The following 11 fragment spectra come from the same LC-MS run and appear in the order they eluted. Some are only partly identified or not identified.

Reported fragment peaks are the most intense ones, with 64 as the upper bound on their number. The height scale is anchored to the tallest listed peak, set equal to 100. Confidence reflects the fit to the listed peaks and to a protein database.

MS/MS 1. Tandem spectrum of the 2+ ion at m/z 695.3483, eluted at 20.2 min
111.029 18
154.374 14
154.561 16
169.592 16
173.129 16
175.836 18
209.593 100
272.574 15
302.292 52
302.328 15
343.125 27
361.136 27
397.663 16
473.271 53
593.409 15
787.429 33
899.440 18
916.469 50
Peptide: GSDTIETVNPATGK, tentative; else GSDTLETVNPATGK, tentative
Peaks accounted for under the best match: b4-H2O (343.125); b4 (361.136); y5 (473.271); y8 (787.429); y9-NH3 (899.440); y9 (916.469)

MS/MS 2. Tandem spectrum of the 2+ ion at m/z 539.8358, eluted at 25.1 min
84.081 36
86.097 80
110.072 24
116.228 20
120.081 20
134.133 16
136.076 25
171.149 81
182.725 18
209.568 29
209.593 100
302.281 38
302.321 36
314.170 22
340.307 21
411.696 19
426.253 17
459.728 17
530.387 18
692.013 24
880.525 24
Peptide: VVDLLIHAAK, fairly confident
Peaks accounted for: immonium K-NH3 (84.081); immonium L/I (86.097); immonium H (110.072); a2 (171.149); b3 (314.170); y4 (426.253); y8 (880.525)

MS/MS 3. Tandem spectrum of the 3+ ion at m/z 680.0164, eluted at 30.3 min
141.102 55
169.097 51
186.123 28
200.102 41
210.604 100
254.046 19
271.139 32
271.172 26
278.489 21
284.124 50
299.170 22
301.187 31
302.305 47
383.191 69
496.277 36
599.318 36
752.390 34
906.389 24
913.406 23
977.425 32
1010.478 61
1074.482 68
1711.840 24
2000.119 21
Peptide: AGAVAPADVIVPAGNTGM(ox)EPGK, fairly confident
Peaks accounted for: y2-H2O (186.123); b3 (200.102); internal-PAD (284.124); b4 (299.170); y3 (301.187); internal-PADV (383.191); internal-PADVI (496.277); b9 (752.390); y9 (906.389); y10 (977.425); y11-CH4SO (1010.478); y11 (1074.482)

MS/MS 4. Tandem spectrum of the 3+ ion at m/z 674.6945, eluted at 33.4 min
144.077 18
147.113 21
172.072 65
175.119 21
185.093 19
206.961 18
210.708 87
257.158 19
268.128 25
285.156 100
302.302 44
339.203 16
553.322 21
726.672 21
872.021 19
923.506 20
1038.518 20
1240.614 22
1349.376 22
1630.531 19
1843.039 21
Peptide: NGLLVPSTTTDQELQHLR, fairly confident
Peaks accounted for: a2 (144.077); b2 (172.072); y1 (175.119); internal-PS (185.093); a3 (257.158); b3-NH3 (268.128); b3 (285.156); y4 (553.322); y7 (923.506)

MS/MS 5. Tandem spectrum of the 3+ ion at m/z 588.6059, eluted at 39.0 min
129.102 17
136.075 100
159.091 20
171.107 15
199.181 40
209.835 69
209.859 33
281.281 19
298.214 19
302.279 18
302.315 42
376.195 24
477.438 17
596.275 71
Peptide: IIAWYDNEYGYSNR, tentative
Peaks accounted for: immonium Y (136.075); immonium W (159.091); a2 (199.181); b3 (298.214); y3 (376.195); y5 (596.275)

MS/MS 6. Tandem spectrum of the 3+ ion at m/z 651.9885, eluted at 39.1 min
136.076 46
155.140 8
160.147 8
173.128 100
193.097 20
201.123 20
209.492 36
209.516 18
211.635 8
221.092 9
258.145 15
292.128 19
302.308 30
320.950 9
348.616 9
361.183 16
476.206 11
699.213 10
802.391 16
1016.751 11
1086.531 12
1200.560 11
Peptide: SLGYAYVNFHNIVDGER, fairly confident
Peaks accounted for: immonium Y (136.076); a2 (173.128); internal-GY-CO (193.097); b2 (201.123); internal-GY (221.092); b3 (258.145); internal-GYA (292.128); y3 (361.183); y4 (476.206); y9 (1086.531)

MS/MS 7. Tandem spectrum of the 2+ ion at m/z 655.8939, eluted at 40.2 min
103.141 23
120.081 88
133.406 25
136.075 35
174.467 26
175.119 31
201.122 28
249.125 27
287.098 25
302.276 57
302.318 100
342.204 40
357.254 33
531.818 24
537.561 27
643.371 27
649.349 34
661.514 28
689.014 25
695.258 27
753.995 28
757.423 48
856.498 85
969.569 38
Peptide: IDIIVNNAGILR, fairly confident
Peaks accounted for: y1 (175.119); a2 (201.122); b3 (342.204); y7 (757.423); y8 (856.498); y9 (969.569)

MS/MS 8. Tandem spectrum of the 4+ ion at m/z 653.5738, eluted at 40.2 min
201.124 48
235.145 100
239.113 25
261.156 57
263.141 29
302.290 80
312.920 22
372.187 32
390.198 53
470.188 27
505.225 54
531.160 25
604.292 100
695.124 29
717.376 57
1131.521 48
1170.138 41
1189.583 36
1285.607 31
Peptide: VYDITHFIAEHPGGEEVLVDEGGK, fairly confident
Peaks accounted for: a2 (235.145); internal-TH (239.113); y3 (261.156); b2 (263.141); y4-H2O (372.187); y4 (390.198); internal-PGGEE (470.188); y5 (505.225); y6 (604.292); y7 (717.376); b10 (1189.583); y13 (1285.607)

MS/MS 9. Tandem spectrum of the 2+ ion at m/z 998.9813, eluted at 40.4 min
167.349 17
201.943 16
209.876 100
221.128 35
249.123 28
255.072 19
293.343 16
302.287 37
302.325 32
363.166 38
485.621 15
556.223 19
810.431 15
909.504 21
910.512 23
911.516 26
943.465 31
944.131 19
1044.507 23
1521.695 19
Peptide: TFNITNDFTPEEEAQIK, fairly confident
Peaks accounted for: a2 (221.128); b2 (249.123); b3 (363.166); internal-PEEEA (556.223); y8 (943.465); y9 (1044.507); y13 (1521.695)

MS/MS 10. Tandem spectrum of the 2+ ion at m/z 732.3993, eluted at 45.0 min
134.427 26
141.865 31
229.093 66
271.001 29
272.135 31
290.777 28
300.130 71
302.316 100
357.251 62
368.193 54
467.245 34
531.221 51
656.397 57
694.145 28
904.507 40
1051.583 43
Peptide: GGNALFTFPTTPLK, fairly confident
Peaks accounted for: b3 (229.093); a4 (272.135); b4 (300.130); y3 (357.251); y6 (656.397); y8 (904.507); y9 (1051.583)

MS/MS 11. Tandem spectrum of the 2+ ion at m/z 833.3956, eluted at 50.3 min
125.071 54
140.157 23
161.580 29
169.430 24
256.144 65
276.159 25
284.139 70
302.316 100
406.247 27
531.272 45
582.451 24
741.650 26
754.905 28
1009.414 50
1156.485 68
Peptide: LLPWFDGM(ox)LDADEK, tentative
Peaks accounted for: y2 (276.159); y9 (1009.414); y10 (1156.485)

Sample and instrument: The study's record names Hordeum vulgare and Rhizopus arrhizus. Brewer's spent grain, a brewing side stream, was fermented in solid state with the edible fungus Rhizopus oryzae to make a protein-rich extract for food use. Proteomics characterised the protein composition of raw and fermented spent grain and of protein extracts made from fermented and non-fermented grain, including different fermentation times. Conditions of this sample: treatment: solid-state fermentation with Rhizopus oryzae; material: brewer's spent grain. The digest was prepared with trypsin. The fragmentation method was HCD, and the measurements were made on Q Exactive HF.